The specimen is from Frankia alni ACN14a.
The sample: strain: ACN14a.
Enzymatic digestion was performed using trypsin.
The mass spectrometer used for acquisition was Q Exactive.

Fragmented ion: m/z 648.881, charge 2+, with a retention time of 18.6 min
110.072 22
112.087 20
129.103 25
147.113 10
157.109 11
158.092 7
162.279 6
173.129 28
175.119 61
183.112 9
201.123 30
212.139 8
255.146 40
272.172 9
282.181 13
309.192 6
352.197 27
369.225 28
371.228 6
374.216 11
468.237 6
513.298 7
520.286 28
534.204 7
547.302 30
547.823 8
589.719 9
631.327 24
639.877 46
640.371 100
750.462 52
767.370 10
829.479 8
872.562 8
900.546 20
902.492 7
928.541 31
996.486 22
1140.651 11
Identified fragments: 175.119 = y1 +R, 272.172 = y2 +P, 369.225 = y3 +P, 750.462 = y7, 547.302 = b5, 829.479 = b8 +PGK, 928.541 = b9 +V, 513.298 = b10++ +P, 157.109 = y1-H2O, 158.092 = y1-NH3, 255.146 = y2-NH3, 352.197 = y3-NH3, 900.546 = a9, 639.877 = precursor-H2O++, 640.371 = precursor-NH3++, 112.087 = imm. R-NH3
Assignment: VSGFRPGKVPPR
Probability correct: 90%
Mods: none | Calculated monoisotopic mass: 1295.7462 Da | Share of listed intensity explained: 61% | Bond coverage: 5 of 11 | Protein: Trigger factor (tig, Q0RPH4) | Residues: 41-52 | Organism: Frankia alni | Order taken from the database: V1-R5, P6-K8